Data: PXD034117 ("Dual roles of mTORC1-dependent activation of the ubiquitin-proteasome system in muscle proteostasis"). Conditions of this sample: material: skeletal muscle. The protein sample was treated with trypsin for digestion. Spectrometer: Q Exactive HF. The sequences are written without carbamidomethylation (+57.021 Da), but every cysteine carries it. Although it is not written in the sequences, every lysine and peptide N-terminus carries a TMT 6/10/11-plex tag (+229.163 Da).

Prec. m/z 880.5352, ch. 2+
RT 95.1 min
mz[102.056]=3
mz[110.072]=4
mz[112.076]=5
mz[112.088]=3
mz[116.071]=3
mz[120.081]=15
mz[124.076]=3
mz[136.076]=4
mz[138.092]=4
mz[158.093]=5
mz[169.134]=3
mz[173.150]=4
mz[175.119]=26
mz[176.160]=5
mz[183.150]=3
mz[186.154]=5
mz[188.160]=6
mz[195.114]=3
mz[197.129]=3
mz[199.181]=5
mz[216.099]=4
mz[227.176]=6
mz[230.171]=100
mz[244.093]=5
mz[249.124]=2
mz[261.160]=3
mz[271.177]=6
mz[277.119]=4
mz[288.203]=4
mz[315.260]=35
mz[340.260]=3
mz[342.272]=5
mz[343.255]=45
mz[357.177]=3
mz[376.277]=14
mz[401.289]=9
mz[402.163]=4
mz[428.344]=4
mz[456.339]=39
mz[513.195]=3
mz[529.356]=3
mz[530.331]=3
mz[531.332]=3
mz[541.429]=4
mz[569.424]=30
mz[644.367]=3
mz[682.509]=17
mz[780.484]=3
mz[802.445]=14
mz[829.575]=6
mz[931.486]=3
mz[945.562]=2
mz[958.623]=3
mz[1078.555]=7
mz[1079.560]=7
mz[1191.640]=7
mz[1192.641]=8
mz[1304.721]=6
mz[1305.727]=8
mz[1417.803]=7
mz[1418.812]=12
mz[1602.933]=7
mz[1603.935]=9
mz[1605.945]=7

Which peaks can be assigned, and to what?
m/z 175.119: y1 +R
m/z 288.203: y2 +L
m/z 401.289: y3 +I
m/z 530.331: y4 +E
m/z 802.445: y7 +GTN
m/z 931.486: y8 +E
m/z 1078.555: y9 +F
m/z 1191.640: y10 +I
m/z 1304.721: y11 +L
m/z 1417.803: y12 +L
m/z 343.255: b1 +I
m/z 456.339: b2 +L
m/z 569.424: b3 +L
m/z 682.509: b4 +I
m/z 829.575: b5 +F
m/z 958.623: b6 +E
m/z 158.093: y1-17
m/z 271.177: y2-17
m/z 315.260: a1
m/z 428.344: a2
m/z 541.429: a3
m/z 199.181: LL-28 internal
m/z 216.099: TN internal
m/z 227.176: LL internal
m/z 244.093: NE internal
m/z 249.124: FE-28 internal
m/z 261.160: IF internal
m/z 277.119: FE internal
m/z 340.260: LLI internal
m/z 357.177: NEI internal
m/z 402.163: EGTN internal
m/z 102.056: immonium E
m/z 112.088: immonium R-17
m/z 120.081: immonium F
m/z 230.171: tag ion
m/z 1079.560: y9 isotope
m/z 1192.641: y10 isotope
m/z 1305.727: y11 isotope
m/z 1418.812: y12 isotope

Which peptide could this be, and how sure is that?
ILLIFEGTNEILR
Match confidence: 99%

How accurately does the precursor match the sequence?
Using the theoretical m/z of 880.5296, one obtains an error of +6.4 ppm.

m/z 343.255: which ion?
The peak at m/z 343.255 is b1: the first residue (I), charge 1+.